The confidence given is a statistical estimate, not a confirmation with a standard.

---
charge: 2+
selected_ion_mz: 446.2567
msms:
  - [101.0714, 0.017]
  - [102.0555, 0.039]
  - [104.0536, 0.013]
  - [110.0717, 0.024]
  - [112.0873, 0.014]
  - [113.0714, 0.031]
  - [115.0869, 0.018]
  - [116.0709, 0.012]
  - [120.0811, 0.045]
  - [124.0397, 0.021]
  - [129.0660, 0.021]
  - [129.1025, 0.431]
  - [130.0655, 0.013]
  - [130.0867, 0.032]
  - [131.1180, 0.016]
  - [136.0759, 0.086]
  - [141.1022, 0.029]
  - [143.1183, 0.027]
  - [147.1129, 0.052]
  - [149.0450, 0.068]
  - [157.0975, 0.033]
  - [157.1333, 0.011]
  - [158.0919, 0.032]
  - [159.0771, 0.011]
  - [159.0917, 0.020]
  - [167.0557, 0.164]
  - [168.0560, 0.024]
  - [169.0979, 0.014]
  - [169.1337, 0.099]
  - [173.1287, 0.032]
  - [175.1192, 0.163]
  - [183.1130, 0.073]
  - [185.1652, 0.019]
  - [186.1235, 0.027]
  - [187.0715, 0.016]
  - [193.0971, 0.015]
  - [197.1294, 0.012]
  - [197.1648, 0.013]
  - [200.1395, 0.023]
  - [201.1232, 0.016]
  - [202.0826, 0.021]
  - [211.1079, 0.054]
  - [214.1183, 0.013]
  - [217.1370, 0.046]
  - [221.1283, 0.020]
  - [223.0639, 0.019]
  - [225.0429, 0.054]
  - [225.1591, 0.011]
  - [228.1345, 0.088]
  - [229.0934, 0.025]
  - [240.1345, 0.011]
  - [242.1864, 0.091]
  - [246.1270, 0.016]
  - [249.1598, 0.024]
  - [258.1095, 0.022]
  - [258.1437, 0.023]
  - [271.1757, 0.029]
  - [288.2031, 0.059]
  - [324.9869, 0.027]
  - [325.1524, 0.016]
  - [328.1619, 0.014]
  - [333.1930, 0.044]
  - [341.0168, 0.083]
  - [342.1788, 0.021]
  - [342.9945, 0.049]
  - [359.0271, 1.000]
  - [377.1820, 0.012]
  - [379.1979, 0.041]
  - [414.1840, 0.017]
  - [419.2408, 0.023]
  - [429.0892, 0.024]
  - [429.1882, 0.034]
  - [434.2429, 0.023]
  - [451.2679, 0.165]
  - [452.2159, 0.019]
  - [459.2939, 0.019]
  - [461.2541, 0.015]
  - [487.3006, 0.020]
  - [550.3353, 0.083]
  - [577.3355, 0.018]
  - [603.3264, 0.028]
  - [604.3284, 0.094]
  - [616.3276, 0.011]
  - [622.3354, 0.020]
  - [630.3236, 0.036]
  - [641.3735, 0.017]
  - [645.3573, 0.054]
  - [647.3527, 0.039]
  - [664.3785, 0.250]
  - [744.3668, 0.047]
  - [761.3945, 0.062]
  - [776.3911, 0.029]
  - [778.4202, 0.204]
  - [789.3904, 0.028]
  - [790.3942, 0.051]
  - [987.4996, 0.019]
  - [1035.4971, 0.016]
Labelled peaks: imm R-NH3 112.0873, imm Y 136.0759, y1-NH3 158.0919, y1 175.1192, a2 200.1395, b2-NH3 211.1079, b2 228.1345, y2-NH3 271.1757, y2 288.2031, b3-NH3 325.1524, internal NNV 328.1619, b3 342.1788, internal NVY 377.1820, y3-NH3 434.2429, y3 451.2679, y4 550.3353, y5-NH3 647.3527, y5 664.3785, y6-NH3 761.3945, y6 778.4202
Top candidate: LNNVYIR, probability 0.99
Elemental formula: C40H66N12O11
Calculated mass: 890.4974 Da
Precursor error: +1.6 ppm
Explained intensity: 27%
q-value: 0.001
Protein: ER membrane protein complex subunit 1 (Tb04.5E12.1170, Q57ZY7)
Location: 54-60
Taxon: Trypanosoma brucei

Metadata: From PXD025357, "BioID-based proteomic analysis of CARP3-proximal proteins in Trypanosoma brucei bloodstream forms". Sample origin: Trypanosoma brucei. Sample conditions: material: cells; time: bloodstream form. The protease used was trypsin. Instrument used: Q Exactive. These are deconvoluted peaks, so an ion of higher charge, the precursor included, can appear at its 1+ m/z.